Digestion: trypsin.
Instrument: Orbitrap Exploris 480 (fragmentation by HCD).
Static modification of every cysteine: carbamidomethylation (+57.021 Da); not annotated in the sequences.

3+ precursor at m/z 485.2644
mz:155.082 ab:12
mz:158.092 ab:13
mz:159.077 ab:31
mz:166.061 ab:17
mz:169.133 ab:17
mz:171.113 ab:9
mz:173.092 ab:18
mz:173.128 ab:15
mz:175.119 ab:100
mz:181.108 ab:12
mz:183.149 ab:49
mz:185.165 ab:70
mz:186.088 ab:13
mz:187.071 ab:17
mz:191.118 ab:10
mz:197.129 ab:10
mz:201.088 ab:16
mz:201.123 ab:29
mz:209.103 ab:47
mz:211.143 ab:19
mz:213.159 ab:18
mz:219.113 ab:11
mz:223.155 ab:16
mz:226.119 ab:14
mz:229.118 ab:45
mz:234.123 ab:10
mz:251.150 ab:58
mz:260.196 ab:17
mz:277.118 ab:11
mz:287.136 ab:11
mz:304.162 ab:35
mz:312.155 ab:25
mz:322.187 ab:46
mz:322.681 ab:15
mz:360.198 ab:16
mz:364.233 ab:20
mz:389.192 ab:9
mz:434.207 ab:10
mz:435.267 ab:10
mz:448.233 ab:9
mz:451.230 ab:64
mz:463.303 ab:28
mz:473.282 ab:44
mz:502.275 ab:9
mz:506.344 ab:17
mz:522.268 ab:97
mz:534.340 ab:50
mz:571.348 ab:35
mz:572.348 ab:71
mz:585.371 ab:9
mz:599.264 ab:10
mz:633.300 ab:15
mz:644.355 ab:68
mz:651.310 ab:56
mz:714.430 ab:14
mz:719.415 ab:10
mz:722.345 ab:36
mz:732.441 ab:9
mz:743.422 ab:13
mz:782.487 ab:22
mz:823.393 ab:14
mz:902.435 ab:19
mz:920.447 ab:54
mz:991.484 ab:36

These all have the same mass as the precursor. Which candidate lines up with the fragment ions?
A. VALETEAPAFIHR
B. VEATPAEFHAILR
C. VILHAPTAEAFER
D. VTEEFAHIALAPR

C

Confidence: 99%
Marked peaks:
175.119	y(1)
304.162	y(2)
451.230	y(3)
226.119	y(3)^2
522.268	y(4)
651.310	y(5)
722.345	y(6)
823.393	y(7)
920.447	y(8)
991.484	y(9)
213.159	b(2)
463.303	b(4)
534.340	b(5)
732.441	b(7)
158.092	y(1)-NH3
287.136	y(2)-NH3
434.207	y(3)-NH3
633.300	y(5)-H2O
902.435	y(8)-H2O
714.430	b(7)-H2O
185.165	a(2)
506.344	a(5)
155.082	TA-H2O internal
173.092	TA internal
181.108	HA-CO internal
191.118	AF-CO internal
201.088	AE internal
209.103	HA internal
219.113	AF internal
223.155	LH-CO internal
251.150	LH internal
277.118	FE internal
322.187	LHA internal
364.233	ILH internal